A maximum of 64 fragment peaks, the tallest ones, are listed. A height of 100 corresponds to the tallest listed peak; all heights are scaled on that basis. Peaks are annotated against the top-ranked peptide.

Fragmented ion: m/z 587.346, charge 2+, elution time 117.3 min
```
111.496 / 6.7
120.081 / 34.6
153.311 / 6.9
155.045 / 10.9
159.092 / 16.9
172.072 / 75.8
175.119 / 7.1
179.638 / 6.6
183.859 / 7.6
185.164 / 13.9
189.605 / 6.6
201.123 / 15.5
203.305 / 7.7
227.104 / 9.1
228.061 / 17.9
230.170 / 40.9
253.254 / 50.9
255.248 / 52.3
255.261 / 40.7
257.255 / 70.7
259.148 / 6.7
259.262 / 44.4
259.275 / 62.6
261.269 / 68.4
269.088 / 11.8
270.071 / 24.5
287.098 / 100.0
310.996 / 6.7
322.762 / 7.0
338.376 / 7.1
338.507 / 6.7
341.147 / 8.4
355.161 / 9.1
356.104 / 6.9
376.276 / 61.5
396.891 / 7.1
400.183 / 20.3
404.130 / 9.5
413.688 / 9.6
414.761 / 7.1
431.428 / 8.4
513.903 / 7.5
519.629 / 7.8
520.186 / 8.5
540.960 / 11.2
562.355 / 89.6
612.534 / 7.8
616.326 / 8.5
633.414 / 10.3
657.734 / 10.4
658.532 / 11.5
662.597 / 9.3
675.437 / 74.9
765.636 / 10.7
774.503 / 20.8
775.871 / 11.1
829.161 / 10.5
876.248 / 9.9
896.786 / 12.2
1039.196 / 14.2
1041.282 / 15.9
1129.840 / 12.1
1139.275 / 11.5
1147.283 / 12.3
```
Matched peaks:
y1 +K(tmt)	376.276
y2 +W	562.355
y3 +I	675.437
y4 +V	774.503
b2 +NG	172.072
b3 +D	287.098
b4 +L	400.183
b2-NH3	155.045
b3-H2O	269.088
b3-NH3	270.071
imm. W	159.092
tag ion	230.170
First choice: NGDLVIWK(tmt) - low, 50% or NGDIVLWK(tmt) - low, 50%
The sequence fits with Ile and with Leu.

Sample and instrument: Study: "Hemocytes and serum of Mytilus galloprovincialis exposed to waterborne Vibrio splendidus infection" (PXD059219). Species of origin: Mytilus galloprovincialis. Sample conditions: run type: fraction series; material: hemocytes; tmt mix: 5 control and 5 Vibrio splendidus infected pools; fraction: high pH fraction 4. Protein digestion was performed with trypsin. The measurements were made on LTQ Orbitrap Elite.